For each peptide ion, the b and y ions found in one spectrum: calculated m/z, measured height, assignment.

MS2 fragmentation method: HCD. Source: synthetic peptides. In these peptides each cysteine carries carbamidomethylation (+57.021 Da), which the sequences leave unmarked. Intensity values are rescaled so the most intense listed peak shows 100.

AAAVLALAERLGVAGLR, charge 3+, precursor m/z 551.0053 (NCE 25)
* 143.081   13.4 [b(2)]
* 175.119   0.7 [y(1)]
* 214.119   20.7 [b(3)]
* 313.187   15.9 [b(4)]
* 345.224   1.7 [y(3)]
* 416.262   3.8 [y(4)]
* 421.272   2.6 [y(8)++]
* 426.271   9.2 [b(5)]
* 483.790   4.4 [b(10)++]
* 485.793   7.1 [y(9)++]
* 497.308   5.7 [b(6)]
* 515.330   2.4 [y(5)]
* 521.312   20.0 [y(10)++]
* 568.843   1.5 [b(12)++]
* 572.352   5.4 [y(6)]
* 577.854   28.1 [y(11)++]
* 610.392   2.6 [b(7)]
* 613.372   63.7 [y(12)++]
* 669.914   100.0 [y(13)++]
* 681.429   1.1 [b(8)]
* 685.436   1.8 [y(7)]
* 719.449   28.1 [y(14)++]
* 754.967   41.4 [y(15)++]
* 790.486   3.4 [y(16)++]
* 966.573   0.8 [b(10)]
* 1136.679   0.8 [b(12)]

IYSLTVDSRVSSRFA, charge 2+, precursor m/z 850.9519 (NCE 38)
* 237.123   4.3 [y(2)]
* 277.155   28.3 [b(2)]
* 364.187   24.0 [b(3)]
* 393.224   2.2 [y(3)]
* 411.733   2.2 [y(7)++]
* 455.249   100.0 [y(8)++]
* 477.271   1.8 [b(4)]
* 480.257   4.0 [y(4)]
* 512.762   2.5 [y(9)++]
* 562.296   3.0 [y(10)++]
* 567.289   8.3 [y(5)]
* 578.318   1.3 [b(5)]
* 612.820   2.6 [y(11)++]
* 666.357   10.6 [y(6)]
* 669.362   4.1 [y(12)++]
* 712.878   7.2 [y(13)++]
* 732.894   10.3 [b(13)++]
* 792.414   6.1 [b(7)]
* 794.410   9.3 [y(14)++]
* 806.428   6.2 [b(14)++]
* 909.490   7.6 [y(8)]
* 1024.517   2.0 [y(9)]
* 1035.547   3.0 [b(9)]
* 1134.615   1.4 [b(10)]
* 1224.633   1.7 [y(11)]
* 1337.717   1.5 [y(12)]
* 1424.749   1.5 [y(13)]

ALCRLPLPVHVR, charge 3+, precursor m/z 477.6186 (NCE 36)
* 175.119   30.2 [y(1)]
* 185.128   8.1 [b(2)]
* 206.127   7.9 [y(3)++]
* 251.134   8.6 [b(4)++]
* 255.661   1.1 [y(4)++]
* 274.187   9.1 [y(2)]
* 304.187   9.8 [y(5)++]
* 307.676   6.2 [b(5)++]
* 356.202   11.5 [b(6)++]
* 411.246   32.9 [y(3)]
* 501.260   30.8 [b(4)]
* 510.315   20.4 [y(4)]
* 607.367   100.0 [y(5)]
* 614.344   34.7 [b(5)]
* 623.864   15.9 [y(10)++]
* 680.406   2.0 [y(11)++]
* 711.397   4.6 [b(6)]
* 720.452   5.1 [y(6)]
* 817.504   8.1 [y(7)]
* 824.481   22.1 [b(7)]

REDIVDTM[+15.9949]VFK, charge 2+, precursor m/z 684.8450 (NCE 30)
* 147.113   100.0 [y(1)]
* 294.181   76.9 [y(2)]
* 393.250   16.8 [y(3)]
* 415.206   11.5 [b(7)++]
* 514.262   9.5 [b(4)]
* 538.258   11.9 [b(9)++]
* 613.330   24.4 [b(5)]
* 641.333   27.6 [y(5)]
* 728.357   72.7 [b(6)]
* 829.405   22.1 [b(7)]
* 855.428   14.6 [y(7)]
* 976.440   37.5 [b(8)]
* 1075.509   37.6 [b(9)]
* 1222.577   23.9 [b(10)]

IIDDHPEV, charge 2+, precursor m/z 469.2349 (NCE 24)
* 118.086   1.7 [y(1)]
* 227.175   23.2 [b(2)]
* 342.202   1.2 [b(3)]
* 344.182   7.4 [y(3)]
* 410.695   2.2 [b(7)++]
* 412.693   2.5 [y(7)++]
* 481.241   1.6 [y(4)]
* 596.267   3.9 [y(5)]
* 711.294   100.0 [y(6)]
* 820.384   2.4 [b(7)]
* 824.378   37.3 [y(7)]

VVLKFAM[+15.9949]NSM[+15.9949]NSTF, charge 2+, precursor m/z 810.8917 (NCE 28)
* 166.086   29.2 [y(1)]
* 199.144   100.0 [b(2)]
* 267.134   76.5 [y(2)]
* 312.228   31.2 [b(3)]
* 354.166   9.1 [y(3)]
* 440.323   18.1 [b(4)]
* 460.257   2.4 [b(8)++]
* 468.209   7.9 [y(4)]
* 503.773   12.3 [b(9)++]
* 577.291   9.9 [b(10)++]
* 587.392   28.1 [b(5)]
* 615.244   8.6 [y(5)]
* 634.312   34.1 [b(11)++]
* 658.429   46.4 [b(6)]
* 677.828   54.7 [b(12)++]
* 711.823   4.7 [y(12)++]
* 728.352   2.8 [b(13)++]
* 805.464   32.2 [b(7)]
* 816.319   4.8 [y(7)]
* 919.507   24.3 [b(8)]
* 963.355   8.6 [y(8)]
* 1006.539   21.3 [b(9)]
* 1034.392   3.2 [y(9)]
* 1153.574   24.9 [b(10)]
* 1181.460   4.6 [y(10)]
* 1267.617   27.7 [b(11)]
* 1309.555   9.3 [y(11)]
* 1354.649   11.2 [b(12)]
* 1422.639   9.4 [y(12)]
* 1455.697   1.3 [b(13)]

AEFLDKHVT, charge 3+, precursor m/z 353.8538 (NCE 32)
* 110.071   100.0 [immonium H]
* 120.066   50.2 [y(1)]
* 201.087   53.3 [b(2)]
* 219.134   25.6 [y(2)]
* 300.161   6.6 [y(5)++]
* 348.155   4.6 [b(3)]
* 356.193   92.7 [y(3)]
* 356.703   26.0 [y(6)++]
* 430.237   11.1 [y(7)++]
* 484.288   33.6 [y(4)]
* 599.315   64.6 [y(5)]
* 712.399   32.2 [y(6)]

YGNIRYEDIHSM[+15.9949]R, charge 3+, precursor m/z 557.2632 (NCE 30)
* 175.119   6.0 [y(1)]
* 221.092   8.9 [b(2)]
* 273.626   49.3 [y(4)++]
* 302.664   0.9 [b(5)++]
* 322.154   2.9 [y(2)]
* 330.168   78.1 [y(5)++]
* 335.135   5.2 [b(3)]
* 387.682   4.8 [y(6)++]
* 409.186   43.0 [y(3)]
* 448.717   0.9 [b(7)++]
* 506.230   10.5 [b(8)++]
* 533.735   0.8 [y(8)++]
* 546.245   28.2 [y(4)]
* 562.772   1.0 [b(9)++]
* 604.320   3.2 [b(5)]
* 611.785   4.4 [y(9)++]
* 631.302   8.6 [b(10)++]
* 659.329   5.0 [y(5)]
* 668.327   5.7 [y(10)++]
* 674.818   2.9 [b(11)++]
* 725.349   17.3 [y(11)++]
* 753.860   47.0 [y(12)++]
* 767.383   1.0 [b(6)]
* 774.356   3.9 [y(6)]
* 896.426   5.4 [b(7)]
* 1011.453   100.0 [b(8)]
* 1124.537   19.0 [b(9)]

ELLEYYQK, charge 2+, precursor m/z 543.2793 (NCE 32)
* 147.113   23.4 [y(1)]
* 243.134   100.0 [b(2)]
* 275.171   40.5 [y(2)]
* 301.153   0.4 [y(4)++]
* 356.218   4.0 [b(3)]
* 422.216   6.1 [y(6)++]
* 438.235   53.0 [y(3)]
* 478.758   0.5 [y(7)++]
* 485.261   1.3 [b(4)]
* 601.298   88.1 [y(4)]
* 648.324   0.5 [b(5)]
* 730.341   73.3 [y(5)]
* 843.425   58.4 [y(6)]
* 956.509   2.6 [y(7)]

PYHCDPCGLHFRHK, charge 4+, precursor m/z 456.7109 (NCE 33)
* 147.113   13.7 [y(1)]
* 199.595   15.5 [b(3)++]
* 261.123   4.4 [b(2)]
* 279.610   16.6 [b(4)++]
* 284.172   8.2 [y(2)]
* 294.174   1.4 [y(4)++]
* 337.124   81.7 [b(5)++]
* 362.704   17.5 [y(5)++]
* 384.535   11.0 [y(9)+++]
* 385.650   2.6 [b(6)++]
* 398.182   34.6 [b(3)]
* 419.246   3.9 [y(6)++]
* 440.273   12.0 [y(3)]
* 447.756   18.5 [y(7)++]
* 465.665   1.4 [b(7)++]
* 494.176   2.7 [b(8)++]
* 521.907   12.5 [y(12)+++]
* 527.772   34.5 [y(8)++]
* 558.213   6.7 [b(4)]
* 576.298   100.0 [y(9)++]
* 587.341   36.5 [y(4)]
* 633.812   4.9 [y(10)++]
* 673.240   21.8 [b(5)]
* 713.827   11.6 [y(11)++]
* 724.400   27.9 [y(5)]
* 770.293   1.0 [b(6)]
* 782.356   1.6 [y(12)++]
* 837.484   4.1 [y(6)]
* 894.506   17.4 [y(7)]
* 987.345   4.3 [b(8)]
* 1054.536   9.1 [y(8)]
* 1151.589   2.1 [y(9)]

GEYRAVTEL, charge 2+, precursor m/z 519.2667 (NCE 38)
* 132.102   100.0 [y(1)]
* 187.071   20.5 [b(2)]
* 261.145   2.7 [y(2)]
* 350.135   3.5 [b(3)]
* 506.236   57.0 [b(4)]
* 577.273   45.2 [b(5)]
* 676.341   53.5 [b(6)]
* 688.399   6.1 [y(6)]
* 777.389   45.3 [b(7)]
* 851.462   20.8 [y(7)]
* 906.432   57.5 [b(8)]

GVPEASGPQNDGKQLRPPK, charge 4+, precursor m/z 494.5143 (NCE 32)
* 147.113   11.3 [y(1)]
* 157.097   22.1 [b(2)]
* 244.166   7.3 [y(2)]
* 308.531   4.5 [y(8)+++]
* 341.218   53.5 [y(3)]
* 346.873   2.9 [y(9)+++]
* 369.735   5.5 [y(6)++]
* 384.888   8.1 [y(10)+++]
* 433.782   6.3 [y(7)++]
* 459.925   35.6 [y(12)+++]
* 462.293   52.1 [y(8)++]
* 478.932   30.4 [y(13)+++]
* 497.319   24.7 [y(4)]
* 507.943   21.7 [y(14)+++]
* 519.806   44.0 [y(9)++]
* 531.622   13.2 [y(15)+++]
* 574.636   2.1 [y(16)+++]
* 576.828   100.0 [y(10)++]
* 606.987   47.5 [y(17)+++]
* 610.404   32.6 [y(5)]
* 640.857   21.2 [y(11)++]
* 689.383   38.4 [y(12)++]
* 717.894   47.0 [y(13)++]
* 738.462   53.2 [y(6)]
* 739.865   4.0 [b(15)++]
* 761.410   54.4 [y(14)++]
* 796.929   64.5 [y(15)++]
* 861.450   30.3 [y(16)++]
* 866.557   2.8 [y(7)]
* 923.578   17.9 [y(8)]
* 1038.605   5.1 [y(9)]
* 1152.648   5.1 [y(10)]